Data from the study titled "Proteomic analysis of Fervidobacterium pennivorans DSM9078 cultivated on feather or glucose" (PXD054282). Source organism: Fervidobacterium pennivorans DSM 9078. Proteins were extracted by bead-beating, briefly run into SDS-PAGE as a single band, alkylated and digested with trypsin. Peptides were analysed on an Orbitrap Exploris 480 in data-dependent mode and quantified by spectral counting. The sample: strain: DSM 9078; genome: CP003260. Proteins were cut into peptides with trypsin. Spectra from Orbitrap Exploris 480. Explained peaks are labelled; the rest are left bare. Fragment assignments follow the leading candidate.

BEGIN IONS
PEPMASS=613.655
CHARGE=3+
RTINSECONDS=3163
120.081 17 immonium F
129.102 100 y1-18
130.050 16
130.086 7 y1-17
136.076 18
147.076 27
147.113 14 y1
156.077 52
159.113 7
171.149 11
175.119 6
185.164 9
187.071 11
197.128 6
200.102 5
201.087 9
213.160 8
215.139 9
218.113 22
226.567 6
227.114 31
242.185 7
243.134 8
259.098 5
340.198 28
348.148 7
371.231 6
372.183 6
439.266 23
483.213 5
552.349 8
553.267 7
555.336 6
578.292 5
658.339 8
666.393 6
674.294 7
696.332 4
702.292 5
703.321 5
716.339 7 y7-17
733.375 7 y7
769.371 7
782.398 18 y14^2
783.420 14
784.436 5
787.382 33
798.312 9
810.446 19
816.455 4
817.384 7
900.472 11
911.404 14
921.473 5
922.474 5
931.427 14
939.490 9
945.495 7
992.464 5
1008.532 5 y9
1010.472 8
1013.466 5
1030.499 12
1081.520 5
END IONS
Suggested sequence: KFPESEIFKAEEVSAK - probable, 90%
Modified residues: none
Formula: C84H131N19O27
Calculated mass: 1837.9462 Da
Matched intensity: 23%
Source protein: Transcriptional regulator/sugar kinase (Ferpe_0326, H9UAC4)
Position in protein: 197-212
Species: Fervidobacterium pennivorans
Neutral mass: 1837.943 Da